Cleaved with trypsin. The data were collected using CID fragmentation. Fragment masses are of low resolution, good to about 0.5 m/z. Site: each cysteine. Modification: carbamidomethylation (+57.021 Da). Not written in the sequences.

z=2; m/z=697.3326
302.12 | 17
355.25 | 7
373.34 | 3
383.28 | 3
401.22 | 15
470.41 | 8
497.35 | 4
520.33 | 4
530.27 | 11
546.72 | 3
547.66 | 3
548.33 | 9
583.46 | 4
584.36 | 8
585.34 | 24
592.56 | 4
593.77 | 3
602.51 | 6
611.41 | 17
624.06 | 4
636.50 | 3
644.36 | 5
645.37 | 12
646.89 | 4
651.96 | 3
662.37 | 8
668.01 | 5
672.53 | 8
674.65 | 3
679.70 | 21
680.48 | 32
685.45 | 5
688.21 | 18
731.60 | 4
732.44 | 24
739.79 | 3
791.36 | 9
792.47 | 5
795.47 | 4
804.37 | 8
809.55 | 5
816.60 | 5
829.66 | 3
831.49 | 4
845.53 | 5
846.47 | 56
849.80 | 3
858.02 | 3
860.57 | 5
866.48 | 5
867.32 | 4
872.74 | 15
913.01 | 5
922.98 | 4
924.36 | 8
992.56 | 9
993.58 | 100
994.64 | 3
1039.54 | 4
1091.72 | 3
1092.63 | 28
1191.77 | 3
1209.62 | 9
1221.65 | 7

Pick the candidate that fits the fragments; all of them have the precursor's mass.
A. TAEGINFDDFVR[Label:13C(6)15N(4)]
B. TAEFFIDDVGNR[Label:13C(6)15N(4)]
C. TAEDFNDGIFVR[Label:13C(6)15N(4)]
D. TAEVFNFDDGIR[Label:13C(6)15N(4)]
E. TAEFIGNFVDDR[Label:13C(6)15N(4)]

Which one? D, TAEVFNFDDGIR[Label:13C(6)15N(4)]. Series b and y, matched ions: 7 for A, 8 for B, 7 for C, 20 for D and 7 for E.

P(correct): 99%
Ions assigned: 355.25: y3; 470.41: y4; 585.34: y5; 732.44: y6; 846.47: y7; 993.58: y8; 497.35: y8²⁺; 1092.63: y9; 1221.65: y10; 611.41: y10²⁺; 646.89: y11²⁺; 302.12: b3; 401.22: b4; 548.33: b5; 662.37: b6; 809.55: b7; 1039.54: b9; 1209.62: b11; 383.28: b4-H2O; 530.27: b5-H2O; 644.36: b6-H2O; 645.37: b6-NH3; 791.36: b7-H2O; 373.34: a4; 520.33: a5; 688.21: precursor-H2O²⁺; 994.64: y8 13C